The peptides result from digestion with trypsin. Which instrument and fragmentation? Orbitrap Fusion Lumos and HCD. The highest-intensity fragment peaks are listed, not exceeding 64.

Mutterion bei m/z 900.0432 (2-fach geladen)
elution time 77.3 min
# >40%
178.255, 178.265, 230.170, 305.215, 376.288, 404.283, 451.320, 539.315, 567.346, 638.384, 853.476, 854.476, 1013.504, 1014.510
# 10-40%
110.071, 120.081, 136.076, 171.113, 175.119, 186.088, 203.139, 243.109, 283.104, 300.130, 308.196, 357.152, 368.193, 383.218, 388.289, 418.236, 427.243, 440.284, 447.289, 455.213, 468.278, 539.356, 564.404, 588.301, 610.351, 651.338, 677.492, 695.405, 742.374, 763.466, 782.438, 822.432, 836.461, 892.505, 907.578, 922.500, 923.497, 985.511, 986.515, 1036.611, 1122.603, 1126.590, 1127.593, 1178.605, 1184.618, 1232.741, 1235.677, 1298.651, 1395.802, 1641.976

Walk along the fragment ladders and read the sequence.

Precursor: m/z 900.0432; charge: 2+; neutral mass: 1798.072 Da.

y series, read from the C-terminus, starting from water plus a proton (19.018):
y1 451.320: +432.302 = K(+304.21)
y2 564.404: +113.084 = L/I
y3 677.492: +113.088 = L/I
y5 907.578: +230.086 = a mass that would fit E + T
y6 1036.611: +129.033 = E
y8 1232.741: +196.130 = a mass that would fit P + V
y9 1395.802: +163.061 = Y
What is left from the last y ion to MH+: 403.28 = V with the terminal +304.21

b ladder, read from the N-terminal end, beginning with a proton (1.007):
b1 404.283: +403.276 = V with the terminal +304.21
b2 567.346: +163.063 = Y
b4 763.466: +196.120 = a mass that would fit P + V
b5 892.505: +129.039 = E
b7 1122.603: +230.098 = a mass that would fit E + T, or M + V
b8 1235.677: +113.074 = L/I
What remains between the final b ion and the whole peptide (MH+, less water)? 545.39 = a mass that would fit K(+304.21) + L/I

That gives (+304.21)-VY<196.120>E<230.098>LLK(+304.21); these steps do not settle the rest. L is written for L/I.

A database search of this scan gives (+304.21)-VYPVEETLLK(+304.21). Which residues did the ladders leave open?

The gap of 196.120 is PV, calculated 196.121.
The gap of 230.098 is ET, calculated 230.090.
Peptide mass: 1798.074 Da (calculated).

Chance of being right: 0.99
Matched peaks: 136.076 = immonium Y, 305.215 = intact tag, 376.288 = a1, 404.283 = b1, 451.320 = y1, 455.213 = internal PVEE, 539.356 = a2, 564.404 = y2, 567.346 = b2, 677.492 = y3, 763.466 = b4, 892.505 = b5, 907.578 = y5, 1036.611 = y6, 1122.603 = b7, 1232.741 = y8, 1235.677 = b8, 1395.802 = y9